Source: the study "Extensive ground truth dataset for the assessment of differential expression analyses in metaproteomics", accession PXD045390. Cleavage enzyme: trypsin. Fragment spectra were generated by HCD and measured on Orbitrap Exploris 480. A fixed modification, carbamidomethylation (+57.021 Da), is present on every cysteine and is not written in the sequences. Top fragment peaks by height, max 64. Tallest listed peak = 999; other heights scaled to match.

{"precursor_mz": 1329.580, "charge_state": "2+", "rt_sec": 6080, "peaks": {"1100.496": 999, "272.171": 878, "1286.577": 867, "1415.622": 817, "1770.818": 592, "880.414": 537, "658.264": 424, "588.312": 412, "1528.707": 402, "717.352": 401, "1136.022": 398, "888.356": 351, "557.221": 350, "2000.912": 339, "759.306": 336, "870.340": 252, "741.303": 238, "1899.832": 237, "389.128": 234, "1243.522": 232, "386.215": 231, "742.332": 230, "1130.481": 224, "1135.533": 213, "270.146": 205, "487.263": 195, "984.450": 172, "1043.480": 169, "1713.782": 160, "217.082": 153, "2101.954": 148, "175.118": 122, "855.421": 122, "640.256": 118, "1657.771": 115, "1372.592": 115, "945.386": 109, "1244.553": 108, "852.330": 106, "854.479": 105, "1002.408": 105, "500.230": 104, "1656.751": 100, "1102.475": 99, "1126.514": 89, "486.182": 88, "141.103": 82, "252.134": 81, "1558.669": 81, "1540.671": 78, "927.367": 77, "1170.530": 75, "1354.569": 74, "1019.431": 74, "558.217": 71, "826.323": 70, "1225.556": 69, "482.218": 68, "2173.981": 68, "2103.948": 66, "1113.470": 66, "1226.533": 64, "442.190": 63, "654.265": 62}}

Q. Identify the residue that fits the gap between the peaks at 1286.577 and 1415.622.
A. Gap 129.045: glutamate (E), residue mass 129.043.

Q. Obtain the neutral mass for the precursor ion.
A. Multiplying (m/z − 1.00728) by 2 gives a neutral mass of 2657.145 Da.

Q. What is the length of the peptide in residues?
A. Its length is 24 residues.

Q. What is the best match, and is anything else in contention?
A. DTGDPATTEGGQIEWGYYETTNPR [confident, 99%]

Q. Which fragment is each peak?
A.
- 175.118: y1
- 272.171: y2
- 386.215: y3
- 487.263: y4
- 588.312: y5
- 717.352: y6
- 880.414: y7
- 1043.480: y8
- 1100.496: y9
- 1286.577: y10
- 1415.622: y11
- 1528.707: y12
- 1656.751: y13
- 1713.782: y14
- 1770.818: y15
- 1899.832: y16
- 2000.912: y17
- 2101.954: y18
- 1135.533: y20 2+
- 217.082: b2
- 389.128: b4
- 486.182: b5
- 557.221: b6
- 658.264: b7
- 759.306: b8
- 888.356: b9
- 945.386: b10
- 1002.408: b11
- 1130.481: b12
- 1243.522: b13
- 1372.592: b14
- 1558.669: b15
- 1126.514: y20-H2O 2+
- 640.256: b7-H2O
- 741.303: b8-H2O
- 870.340: b9-H2O
- 927.367: b10-H2O
- 1225.556: b13-H2O
- 1226.533: b13-NH3
- 1354.569: b14-H2O
- 1540.671: b15-H2O
- 252.134: internal PAT-H2O
- 270.146: internal PAT

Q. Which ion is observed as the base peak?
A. m/z 1100.496 represents y9, namely the last 9 residues (GYYETTNPR), charge 1+.

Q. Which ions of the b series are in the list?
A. b2, b4, b5, b6, b7, b8, b9, b10, b11, b12, b13, b14 and b15.